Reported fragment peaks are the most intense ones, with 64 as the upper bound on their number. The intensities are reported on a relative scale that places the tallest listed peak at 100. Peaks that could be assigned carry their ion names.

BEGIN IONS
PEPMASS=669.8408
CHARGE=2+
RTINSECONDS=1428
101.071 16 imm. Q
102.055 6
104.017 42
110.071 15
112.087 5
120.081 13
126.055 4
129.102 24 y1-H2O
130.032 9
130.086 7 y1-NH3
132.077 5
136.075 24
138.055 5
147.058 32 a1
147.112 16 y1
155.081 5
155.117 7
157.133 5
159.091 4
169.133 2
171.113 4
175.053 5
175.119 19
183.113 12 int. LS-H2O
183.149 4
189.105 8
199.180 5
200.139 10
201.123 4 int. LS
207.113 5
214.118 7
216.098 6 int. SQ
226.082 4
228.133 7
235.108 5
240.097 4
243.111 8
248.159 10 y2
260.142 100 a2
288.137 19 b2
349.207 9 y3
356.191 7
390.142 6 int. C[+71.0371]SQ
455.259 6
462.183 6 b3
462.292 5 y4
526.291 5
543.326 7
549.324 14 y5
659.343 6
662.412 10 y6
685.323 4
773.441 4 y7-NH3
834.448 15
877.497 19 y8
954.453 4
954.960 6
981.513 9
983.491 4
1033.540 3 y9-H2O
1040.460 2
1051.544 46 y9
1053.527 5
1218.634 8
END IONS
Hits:
1) C[+71.0371]IC[+71.0371]SQLSLTTK [0.99]
Mods: propionamide on C1 and propionamide on C3 | Theoretical neutral mass: 1337.6683 Da | Share of listed intensity explained: 52% | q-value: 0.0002

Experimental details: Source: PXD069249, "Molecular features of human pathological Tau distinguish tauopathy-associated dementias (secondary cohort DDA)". The origin of the sample is Homo sapiens. Sample conditions: material: brain tissue, Brodmann area 39; extract: sarkosyl-insoluble fraction; clinical group: progressive supranuclear palsy. The peptides result from digestion with trypsin. The instrument in this experiment was Q Exactive HF; ions were fragmented by HCD.